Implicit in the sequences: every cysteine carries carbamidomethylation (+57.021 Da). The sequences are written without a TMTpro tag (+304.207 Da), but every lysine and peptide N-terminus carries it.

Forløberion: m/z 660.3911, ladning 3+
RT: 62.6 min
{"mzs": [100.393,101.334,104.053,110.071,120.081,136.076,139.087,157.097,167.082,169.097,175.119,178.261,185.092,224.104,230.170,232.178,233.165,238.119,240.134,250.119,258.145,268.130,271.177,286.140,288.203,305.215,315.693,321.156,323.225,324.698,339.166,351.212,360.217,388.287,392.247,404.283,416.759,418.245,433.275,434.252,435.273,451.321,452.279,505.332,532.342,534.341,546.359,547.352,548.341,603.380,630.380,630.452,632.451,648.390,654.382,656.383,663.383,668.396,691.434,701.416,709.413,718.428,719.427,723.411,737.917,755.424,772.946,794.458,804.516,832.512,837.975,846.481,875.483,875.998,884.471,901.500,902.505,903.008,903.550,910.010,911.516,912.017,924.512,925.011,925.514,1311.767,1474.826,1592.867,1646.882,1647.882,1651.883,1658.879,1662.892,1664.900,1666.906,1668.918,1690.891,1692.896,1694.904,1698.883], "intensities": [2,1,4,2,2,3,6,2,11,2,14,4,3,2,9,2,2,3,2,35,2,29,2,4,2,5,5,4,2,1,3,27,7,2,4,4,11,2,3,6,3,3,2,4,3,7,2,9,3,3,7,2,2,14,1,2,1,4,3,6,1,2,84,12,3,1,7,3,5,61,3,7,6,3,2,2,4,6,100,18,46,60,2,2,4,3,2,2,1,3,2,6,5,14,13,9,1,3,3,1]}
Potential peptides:
  SLYSEKEVFIR: 90%
Mass error: +6.6 ppm
Intensity explained: 12%
Backbone bonds with an ion: 10 of 10
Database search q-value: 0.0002
Protein's organism: Mus musculus
Neutral mass: 1978.151 Da
Residues the ladder does not order: none
Identified fragments:
120.081,Imm-F
136.076,Imm-Y
175.119,y1
271.177,y2-NH3
288.203,y2
305.215,whole tag
392.247,b1
418.245,y3-NH3
435.273,y3
505.332,b2
534.341,y4
548.341,y6++
654.382,prec-H2O+++
656.383,y8++
663.383,y5
668.396,b3
723.411,b7++
737.917,y9++
755.424,b4
772.946,b8++
794.458,y10++
837.975,b9-NH3++
846.481,b9++
884.471,b5
1311.767,y8
1474.826,y9

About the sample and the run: Organism(s): Mus musculus. Recorded for this sample: material: heart. The protein sample was treated with trypsin for digestion. Instrument: Orbitrap Fusion Lumos (fragmentation by HCD).